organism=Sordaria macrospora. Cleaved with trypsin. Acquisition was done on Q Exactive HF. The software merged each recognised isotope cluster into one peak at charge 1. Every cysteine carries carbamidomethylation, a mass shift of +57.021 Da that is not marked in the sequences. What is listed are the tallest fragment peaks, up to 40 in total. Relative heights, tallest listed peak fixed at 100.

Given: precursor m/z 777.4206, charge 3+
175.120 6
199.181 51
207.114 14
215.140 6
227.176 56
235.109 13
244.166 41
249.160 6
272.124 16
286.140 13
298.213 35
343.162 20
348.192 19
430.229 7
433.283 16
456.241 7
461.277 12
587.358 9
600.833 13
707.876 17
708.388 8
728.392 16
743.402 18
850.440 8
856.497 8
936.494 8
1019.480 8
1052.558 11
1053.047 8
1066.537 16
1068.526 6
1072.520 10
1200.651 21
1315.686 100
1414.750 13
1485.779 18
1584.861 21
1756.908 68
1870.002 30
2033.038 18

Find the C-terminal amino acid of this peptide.
Lysine, K.

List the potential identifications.
LLAYLGDVAVN(+0.98)GSSIKGQIGEPK
Confidence: secure, 99%

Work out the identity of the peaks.
y2 = 244.17 | y4 = 430.23 | y7 = 728.39 | y8 = 856.50 | y12 = 1200.65 | y12²⁺ = 600.83 | y13 = 1315.69 | y14 = 1414.75 | y14²⁺ = 707.88 | y15 = 1485.78 | y15²⁺ = 743.40 | y16 = 1584.86 | y17²⁺ = 850.44 | y18 = 1756.91 | y19 = 1870.00 | y20 = 2033.04 | y21²⁺ = 1052.56 | b2 = 227.18 | b3 = 298.21 | b4 = 461.28 | a2 = 199.18 | a4 = 433.28 | int. AY-CO = 207.11 | int. AY = 235.11 | int. GDV = 272.12 | int. LGD = 286.14 | int. GDVA = 343.16 | int. LAY = 348.19

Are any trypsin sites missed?
1: after K16.

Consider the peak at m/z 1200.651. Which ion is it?
At m/z 1200.651: y12, corresponding to the last 12 residues (GSSIKGQIGEPK), charge 1+.

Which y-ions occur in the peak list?
y2, y4, y7, y8, y12, y13, y14, y15, y16, y17, y18, y19, y20 and y21.